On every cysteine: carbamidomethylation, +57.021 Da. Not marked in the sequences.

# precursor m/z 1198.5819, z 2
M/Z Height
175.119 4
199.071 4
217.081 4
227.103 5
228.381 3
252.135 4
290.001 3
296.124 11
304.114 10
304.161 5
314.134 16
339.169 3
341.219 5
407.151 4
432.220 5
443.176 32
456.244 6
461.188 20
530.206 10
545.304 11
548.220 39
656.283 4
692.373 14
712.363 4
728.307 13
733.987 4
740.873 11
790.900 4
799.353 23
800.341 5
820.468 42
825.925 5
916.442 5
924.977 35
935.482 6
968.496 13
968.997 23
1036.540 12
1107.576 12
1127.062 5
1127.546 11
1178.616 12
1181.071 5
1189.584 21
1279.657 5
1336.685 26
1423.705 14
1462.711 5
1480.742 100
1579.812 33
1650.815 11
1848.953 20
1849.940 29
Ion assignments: 175.119 y1 | 199.071 internal SE-H2O | 217.081 internal SE | 227.103 b2-H2O | 304.114 internal SES | 304.161 y2 | 314.134 b3-H2O | 432.220 y3 | 443.176 b4-H2O | 461.188 b4 | 530.206 b5-H2O | 545.304 y4 | 548.220 b5 | 692.373 y5 | 712.363 y13^2 | 728.307 b7-H2O | 740.873 y14^2 | 799.353 b8-H2O | 820.468 y6 | 825.925 y16^2 | 924.977 y18^2 | 968.496 y19^2 | 968.997 y19^2+i | 1036.540 y8 | 1107.576 y9 | 1127.062 y22^2 | 1178.616 y10 | 1189.584 prec-H2O^2 | 1279.657 y11 | 1336.685 y12 | 1423.705 y13 | 1480.742 y14 | 1579.812 y15 | 1848.953 y18
Candidates:
#1 (+42.01)-TTSESPTAVGSGTAATDKFLQER (very strong)
Calculated monoisotopic mass: 2395.1503 Da
Mass error: -0.4 ppm
Order not shown by the fragments: T2-E4, P6-T7, T16-D17

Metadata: The protease used was trypsin. Acquisition: HCD on Q Exactive.